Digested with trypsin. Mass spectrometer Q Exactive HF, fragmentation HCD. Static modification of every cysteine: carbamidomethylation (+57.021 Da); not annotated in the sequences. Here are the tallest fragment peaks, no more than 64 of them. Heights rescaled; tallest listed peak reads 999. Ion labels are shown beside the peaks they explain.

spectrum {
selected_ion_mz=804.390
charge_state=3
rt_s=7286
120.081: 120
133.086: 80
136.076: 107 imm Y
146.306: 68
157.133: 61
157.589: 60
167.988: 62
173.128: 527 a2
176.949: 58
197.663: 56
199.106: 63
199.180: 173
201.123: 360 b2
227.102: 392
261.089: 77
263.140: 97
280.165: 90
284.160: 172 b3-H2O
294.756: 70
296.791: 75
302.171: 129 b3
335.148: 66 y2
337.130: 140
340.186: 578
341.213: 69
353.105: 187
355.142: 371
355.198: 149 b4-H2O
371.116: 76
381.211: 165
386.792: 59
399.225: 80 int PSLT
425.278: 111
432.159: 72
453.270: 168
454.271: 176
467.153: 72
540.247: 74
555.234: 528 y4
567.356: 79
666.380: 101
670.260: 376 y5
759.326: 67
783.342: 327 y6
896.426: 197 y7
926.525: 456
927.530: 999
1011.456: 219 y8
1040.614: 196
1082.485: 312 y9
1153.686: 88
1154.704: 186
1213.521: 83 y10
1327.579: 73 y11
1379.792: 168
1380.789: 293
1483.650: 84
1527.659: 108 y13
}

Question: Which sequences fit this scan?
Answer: TVTAPSLTIAENMADLIDGYCR
Posterior probability: 99%

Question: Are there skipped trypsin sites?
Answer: No missed sites.

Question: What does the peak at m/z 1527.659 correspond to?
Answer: Ion y13 is the peak at m/z 1527.659: the last 13 residues (AENMADLIDGYCR), charge 1+.

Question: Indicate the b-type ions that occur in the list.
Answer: b2 and b3.